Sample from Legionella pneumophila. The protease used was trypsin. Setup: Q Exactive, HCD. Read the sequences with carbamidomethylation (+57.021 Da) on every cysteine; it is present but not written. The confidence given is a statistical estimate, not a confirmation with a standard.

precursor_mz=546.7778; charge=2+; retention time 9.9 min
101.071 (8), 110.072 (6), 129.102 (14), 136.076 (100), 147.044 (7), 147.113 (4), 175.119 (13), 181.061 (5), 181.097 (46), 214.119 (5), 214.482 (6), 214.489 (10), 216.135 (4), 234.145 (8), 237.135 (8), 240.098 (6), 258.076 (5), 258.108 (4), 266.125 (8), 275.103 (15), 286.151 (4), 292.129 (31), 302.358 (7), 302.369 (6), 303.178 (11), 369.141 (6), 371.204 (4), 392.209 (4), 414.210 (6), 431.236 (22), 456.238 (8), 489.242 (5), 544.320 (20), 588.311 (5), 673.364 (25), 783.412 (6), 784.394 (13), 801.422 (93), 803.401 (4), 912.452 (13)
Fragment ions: y1 +R 175.119, y2 +Q 303.178, y3 +Q 431.236, y4 +I 544.320, y5 +E 673.364, y6 +Q 801.422, b2 +YQ 292.129, y2-NH3 286.151, y3-NH3 414.210, y6-H2O 783.412, y6-NH3 784.394, y6-H2O(2+) 392.209, y7-NH3 912.452, y7-H2O(2+) 456.238, b2-NH3 275.103, int(QE-H2O) 240.098, int(QE) 258.108, immonium Q 101.071, immonium Y 136.076
Leading candidate: YQQEIQQR (99%)
Mods: none
Elemental formula: C46H73N15O16
Monoisotopic mass: 1091.5360 Da
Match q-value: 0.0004